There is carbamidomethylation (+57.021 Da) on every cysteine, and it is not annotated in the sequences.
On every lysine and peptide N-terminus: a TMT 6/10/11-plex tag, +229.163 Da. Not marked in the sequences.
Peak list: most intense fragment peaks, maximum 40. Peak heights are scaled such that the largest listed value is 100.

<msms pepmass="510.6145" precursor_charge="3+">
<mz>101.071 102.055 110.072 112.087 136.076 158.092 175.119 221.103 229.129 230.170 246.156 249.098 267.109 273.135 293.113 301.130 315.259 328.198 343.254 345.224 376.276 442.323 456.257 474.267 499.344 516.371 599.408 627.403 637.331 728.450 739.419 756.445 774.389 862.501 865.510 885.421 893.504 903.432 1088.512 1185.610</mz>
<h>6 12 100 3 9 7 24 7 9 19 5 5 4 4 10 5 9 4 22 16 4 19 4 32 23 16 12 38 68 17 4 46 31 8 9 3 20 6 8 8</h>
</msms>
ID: IVGQEHYEVAR
Est. probability: 0.99
Not ruled out: n/a
Theoretical neutral mass: 1528.8201 Da | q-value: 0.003 | Protein match: ATP synthase subunit beta (atpD, P63679) | Position in protein: 355-365 | Organism: Staphylococcus aureus | Specificity: one end was not made by the enzyme
Assignments:
101.07  imm Q
102.06  imm E
110.07  imm H
112.09  imm R-NH3
136.08  imm Y
158.09  y1-NH3
175.12  y1
229.13  y2-NH3
230.17  intact tag
246.16  y2
249.10  internal EH-H2O
267.11  internal EH
273.14  internal HY-CO
293.11  internal YE
301.13  internal HY
315.26  a1
328.20  y3-NH3
343.25  b1
345.22  y3
442.32  b2
456.26  y4-H2O
474.27  y4
499.34  b3
599.41  a4
627.40  b4
637.33  y5
728.45  a5
739.42  b5-NH3
756.45  b5
774.39  y6
865.51  a6
885.42  y7-H2O
893.50  b6
903.43  y7
1088.51  y9
1185.61  b8

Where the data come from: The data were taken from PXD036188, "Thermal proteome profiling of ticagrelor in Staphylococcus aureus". Sample origin: Staphylococcus aureus. The sample: tmt mix: ticagrelor doses and temperatures (2D thermal proteome profiling). Proteins were subjected to digestion with trypsin. The mass spectrometer used for acquisition was Q Exactive.